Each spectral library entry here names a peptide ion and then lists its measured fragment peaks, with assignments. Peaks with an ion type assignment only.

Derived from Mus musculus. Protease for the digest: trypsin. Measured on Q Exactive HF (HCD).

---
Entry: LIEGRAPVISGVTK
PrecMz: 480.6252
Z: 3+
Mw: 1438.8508
peaks:
  - [102.055, 64, "imm E"]
  - [129.102, 570, "y1-H2O"]
  - [130.086, 337, "y1-NH3"]
  - [147.113, 558, "y1"]
  - [169.133, 96, "internal PV-CO"]
  - [173.129, 96, "internal IS-CO"]
  - [197.129, 91, "internal PV"]
  - [199.180, 759, "a2"]
  - [201.124, 66, "internal IS"]
  - [227.175, 107, "b2"]
  - [230.150, 81, "y2-H2O"]
  - [248.160, 296, "y2"]
  - [491.284, 121, "y5"]
  - [542.828, 197, "y11^2+"]
  - [598.347, 135, "y12-H2O^2+"]
  - [604.364, 72, "y6"]
  - [607.348, 999, "y12^2+"]
  - [663.890, 304, "y13^2+"]
  - [836.495, 74, "b8"]
Est. probability: 99%

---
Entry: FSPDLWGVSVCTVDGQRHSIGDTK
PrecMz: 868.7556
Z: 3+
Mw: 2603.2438
peaks:
  - [120.081, 240, "imm F"]
  - [129.102, 143, "y1-H2O"]
  - [130.086, 77, "y1-NH3"]
  - [147.113, 162, "y1"]
  - [159.091, 80, "imm W"]
  - [185.092, 101, "internal SP"]
  - [207.112, 210, "a2"]
  - [213.087, 536, "internal PD"]
  - [235.107, 134, "b2"]
  - [248.160, 305, "y2"]
  - [300.119, 75, "internal SPD"]
  - [326.171, 372, "internal PDL"]
  - [420.209, 90, "y4"]
  - [512.247, 90, "internal PDLW"]
  - [549.787, 77, "y10^2+"]
  - [560.271, 73, "b5"]
  - [569.270, 87, "internal PDLWG"]
  - [790.722, 188, "y22^3+"]
  - [808.398, 114, "y15^2+"]
  - [851.910, 442, "y16^2+"]
  - [901.446, 187, "y17^2+"]
  - [920.953, 117, "y18-H2O^2+"]
  - [929.957, 999, "y18^2+"]
  - [1013.992, 103, "y19-H2O^2+"]
  - [1022.995, 636, "y19^2+"]
  - [1079.538, 207, "y20^2+"]
  - [1098.566, 171, "y10"]
  - [1185.581, 204, "y22^2+"]
Est. probability: 99%

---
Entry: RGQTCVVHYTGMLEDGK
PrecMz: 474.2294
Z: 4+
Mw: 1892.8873
peaks:
  - [104.053, 664, "imm M"]
  - [110.072, 726, "imm H"]
  - [129.102, 893, "y1-H2O"]
  - [130.086, 544, "y1-NH3"]
  - [136.076, 804, "imm Y"]
  - [147.113, 921, "y1"]
  - [204.134, 735, "y2"]
  - [319.161, 377, "y3"]
  - [430.193, 372, "y4-H2O"]
  - [441.224, 580, "b8^2+"]
  - [448.204, 449, "y4"]
  - [561.289, 424, "y5"]
  - [592.786, 558, "b11-H2O^2+"]
  - [601.789, 999, "b11^2+"]
  - [744.380, 445, "b7"]
Est. probability: 99%

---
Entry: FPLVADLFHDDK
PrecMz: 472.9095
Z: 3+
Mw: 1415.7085
peaks:
  - [110.072, 135, "imm H"]
  - [120.081, 999, "imm F"]
  - [129.103, 136, "y1-H2O"]
  - [130.086, 138, "y1-NH3"]
  - [143.119, 77, "internal VA-CO"]
  - [147.113, 173, "y1"]
  - [171.114, 93, "internal VA"]
  - [183.149, 427, "internal PL-CO"]
  - [185.165, 271, "internal LV-CO"]
  - [201.123, 68, "internal DL-CO"]
  - [211.144, 322, "internal PL"]
  - [213.161, 112, "internal LV"]
  - [217.135, 113, "a2"]
  - [229.118, 87, "internal DL"]
  - [245.130, 67, "b2"]
  - [253.094, 94, "internal HD"]
  - [257.614, 49, "y4^2+"]
  - [262.140, 171, "y2"]
  - [286.137, 52, "internal VAD"]
  - [310.214, 67, "internal PLV"]
  - [377.164, 73, "y3"]
  - [400.164, 61, "internal FHD"]
  - [423.886, 103, "y11^3+"]
  - [480.727, 62, "y8^2+"]
  - [496.275, 112, "internal PLVAD"]
  - [514.224, 223, "y4"]
  - [530.260, 103, "y9^2+"]
  - [661.294, 161, "y5"]
  - [774.375, 111, "y6"]
  - [889.404, 124, "y7"]
  - [960.435, 347, "y8"]
  - [1059.513, 131, "y9"]
Est. probability: 99%

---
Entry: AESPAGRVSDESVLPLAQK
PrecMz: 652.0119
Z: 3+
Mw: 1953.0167
peaks:
  - [102.055, 147, "imm E"]
  - [129.102, 200, "y1-H2O"]
  - [130.086, 120, "y1-NH3"]
  - [147.113, 268, "y1"]
  - [173.092, 555, "a2"]
  - [201.087, 673, "b2"]
  - [211.144, 92, "internal LP"]
  - [258.144, 110, "y2-NH3"]
  - [275.170, 113, "y2"]
  - [278.677, 150, "y5^2+"]
  - [282.180, 94, "internal PLA"]
  - [288.118, 160, "b3"]
  - [346.208, 190, "y3"]
  - [410.239, 125, "internal PLAQ"]
  - [556.347, 999, "y5"]
  - [669.429, 310, "y6"]
  - [749.911, 99, "y14^2+"]
  - [785.435, 175, "y15^2+"]
  - [833.959, 410, "y16^2+"]
  - [877.476, 417, "y17^2+"]
Est. probability: 99%